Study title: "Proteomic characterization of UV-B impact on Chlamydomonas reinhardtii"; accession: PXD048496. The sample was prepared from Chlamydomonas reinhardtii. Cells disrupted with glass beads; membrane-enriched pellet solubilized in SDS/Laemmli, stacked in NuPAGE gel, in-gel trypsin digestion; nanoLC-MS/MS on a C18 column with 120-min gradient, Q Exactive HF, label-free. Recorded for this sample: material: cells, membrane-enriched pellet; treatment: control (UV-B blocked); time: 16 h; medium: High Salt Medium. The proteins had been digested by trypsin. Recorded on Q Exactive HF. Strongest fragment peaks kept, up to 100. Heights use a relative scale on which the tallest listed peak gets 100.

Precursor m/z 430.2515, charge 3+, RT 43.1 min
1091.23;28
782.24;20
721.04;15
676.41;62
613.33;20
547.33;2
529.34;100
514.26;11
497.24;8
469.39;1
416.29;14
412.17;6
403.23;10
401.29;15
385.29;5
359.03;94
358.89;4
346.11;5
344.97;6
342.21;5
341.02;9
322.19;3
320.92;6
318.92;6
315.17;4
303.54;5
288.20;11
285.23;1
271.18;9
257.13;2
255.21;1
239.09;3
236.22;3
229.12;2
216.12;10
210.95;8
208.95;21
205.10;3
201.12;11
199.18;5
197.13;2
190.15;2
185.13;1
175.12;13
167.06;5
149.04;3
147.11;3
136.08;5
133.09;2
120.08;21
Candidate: KDAAQVFGAIIR
How sure: 99%
Runners-up: none in contention
Error: +2.1 ppm
Bonds covered: 7 of 11
Protein match: Uncharacterized protein (CHLRE_17g709950v5, A0A2K3CPK4)
Location: 104-115
Observed mass: 1287.733 Da
Order taken from the database: K1-A3, A4-Q5, G8-A9
Fragment annotation: 120.08: F immonium; 175.12: y1; 185.13: int AI; 205.10: int FG; 271.18: y2-NH3; 288.20: y2; 315.17: b3; 401.29: y3; 497.24: b5-NH3; 514.26: b5; 529.34: y5; 613.33: b6; 676.41: y6